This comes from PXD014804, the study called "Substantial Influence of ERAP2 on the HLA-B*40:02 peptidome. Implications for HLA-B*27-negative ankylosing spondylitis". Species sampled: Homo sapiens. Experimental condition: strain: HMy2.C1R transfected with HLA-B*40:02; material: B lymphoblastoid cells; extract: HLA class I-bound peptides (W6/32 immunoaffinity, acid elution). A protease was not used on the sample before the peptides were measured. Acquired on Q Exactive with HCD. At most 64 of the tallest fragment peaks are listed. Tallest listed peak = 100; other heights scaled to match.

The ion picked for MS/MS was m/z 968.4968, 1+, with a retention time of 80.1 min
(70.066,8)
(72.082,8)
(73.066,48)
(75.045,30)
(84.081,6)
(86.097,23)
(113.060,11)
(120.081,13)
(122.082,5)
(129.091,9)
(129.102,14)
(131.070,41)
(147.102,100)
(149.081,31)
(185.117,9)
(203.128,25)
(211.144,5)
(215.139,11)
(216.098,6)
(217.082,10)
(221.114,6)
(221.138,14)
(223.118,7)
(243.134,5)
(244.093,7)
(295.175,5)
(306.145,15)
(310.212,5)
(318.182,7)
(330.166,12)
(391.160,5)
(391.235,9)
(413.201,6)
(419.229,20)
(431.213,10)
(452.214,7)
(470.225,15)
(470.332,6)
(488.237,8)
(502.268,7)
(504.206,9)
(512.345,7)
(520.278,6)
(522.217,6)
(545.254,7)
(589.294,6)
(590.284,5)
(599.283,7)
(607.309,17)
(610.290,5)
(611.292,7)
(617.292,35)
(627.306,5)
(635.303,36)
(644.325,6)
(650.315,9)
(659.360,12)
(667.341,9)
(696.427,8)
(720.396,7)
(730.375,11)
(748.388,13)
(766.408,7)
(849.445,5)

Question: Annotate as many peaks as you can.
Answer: y(2) 221.114; b(2) 217.082; b(3) 330.166; b(4) 431.213; b(5) 488.237; b(6) 635.303; b(7) 748.388; y(5)-H2O 520.278; b(4)-H2O 413.201; b(5)-H2O 470.225; b(6)-H2O 617.292; b(7)-H2O 730.375; a(6) 607.309; a(7) 720.396; int(TGF) 306.145; int(GFI) 318.182; int(LTGF) 419.229; immonium L/I 86.097; immonium F 120.081

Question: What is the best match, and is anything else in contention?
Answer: SELTGFITT
P(correct): 0.99

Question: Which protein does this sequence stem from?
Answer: Endoplasmic reticulum-Golgi intermediate compartment protein 1 (ERGIC1, Q969X5), residues 42 to 50.

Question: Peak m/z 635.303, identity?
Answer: The peak at m/z 635.303 is the ion b(6), which here means the first 6 residues (SELTGF), charge 1+.

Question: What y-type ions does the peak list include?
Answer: y2.